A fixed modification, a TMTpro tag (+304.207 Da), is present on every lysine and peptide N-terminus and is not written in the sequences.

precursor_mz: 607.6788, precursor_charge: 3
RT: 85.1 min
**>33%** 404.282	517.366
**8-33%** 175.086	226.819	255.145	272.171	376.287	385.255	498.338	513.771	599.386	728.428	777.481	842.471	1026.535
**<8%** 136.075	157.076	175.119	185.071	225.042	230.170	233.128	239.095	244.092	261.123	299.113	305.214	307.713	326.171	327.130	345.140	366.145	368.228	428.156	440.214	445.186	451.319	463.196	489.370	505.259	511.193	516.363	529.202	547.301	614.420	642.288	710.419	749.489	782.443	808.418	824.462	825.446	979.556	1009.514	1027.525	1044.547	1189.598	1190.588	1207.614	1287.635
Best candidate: VIPYW[Oxidation]NETILPR
Confidence: 0.90
PTMs: oxidation on W5
Molecular formula: C80[13C]7H134N18[15N]2O22
Mass error: -0.6 ppm
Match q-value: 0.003
Observed mass: 1820.015 Da
Residues the ladder does not order: none
Fragment annotation: 517.366 -> b2, 404.282 -> b1, 842.471 -> y7, 599.386 -> y5, 728.428 -> y6, 376.287 -> a1, 272.171 -> y2, 498.338 -> y4, 513.771 -> y8-H2O 2+, 777.481 -> b4, 385.255 -> y3, 255.145 -> y2-NH3, 1026.535 -> y8-H2O, 233.128 -> int(PY-CO), 1044.547 -> y8, 749.489 -> a4, 1027.525 -> y8-NH3, 489.370 -> a2, 463.196 -> int(PYW[Oxidation]), 825.446 -> y7-NH3, 305.214 -> tag ion, 175.119 -> y1, 261.123 -> int(PY), 368.228 -> y3-NH3, 327.130 -> int(NET-H2O), 710.419 -> y6-H2O, 244.092 -> int(NE), 136.075 -> immonium Y, 614.420 -> b3, 1207.614 -> y9, 824.462 -> y7-H2O, 1190.588 -> y9-NH3, 366.145 -> int(YW[Oxidation]), 979.556 -> b5, 1287.635 -> y10-NH3, 345.140 -> int(NET), 1189.598 -> y9-H2O

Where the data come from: Enzymatic digestion was performed using trypsin. Source instrument: Orbitrap Fusion Lumos.